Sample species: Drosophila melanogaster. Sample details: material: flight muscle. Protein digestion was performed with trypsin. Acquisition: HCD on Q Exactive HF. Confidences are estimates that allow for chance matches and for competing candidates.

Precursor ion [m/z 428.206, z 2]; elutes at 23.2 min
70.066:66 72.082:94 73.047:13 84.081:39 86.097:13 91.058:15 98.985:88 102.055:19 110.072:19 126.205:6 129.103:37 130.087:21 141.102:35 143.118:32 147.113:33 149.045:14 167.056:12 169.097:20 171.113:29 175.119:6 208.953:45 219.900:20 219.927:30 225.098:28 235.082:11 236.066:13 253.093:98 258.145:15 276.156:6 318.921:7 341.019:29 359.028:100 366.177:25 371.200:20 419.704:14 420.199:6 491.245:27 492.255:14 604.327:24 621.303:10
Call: VAEYAM(+15.99)R
Estimated confidence: 85%
Close rivals: -
Modified residues: oxidation on M6 | Calculated mass: 854.3956 Da | Intensity explained: 18% | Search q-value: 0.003 | Protein match: Alanine--glyoxylate aminotransferase (Agxt, Q9W3Z3) | Protein's organism: Drosophila melanogaster | Precursor neutral mass: 854.397 Da | Residues the ladder does not order: V1-A2, E3-M6
What each peak is: 72.082 imm(V), 102.055 imm(E), 143.118 a2, 171.113 b2, 175.119 y1, 492.255 y4-CH4SO, 621.303 y5-CH4SO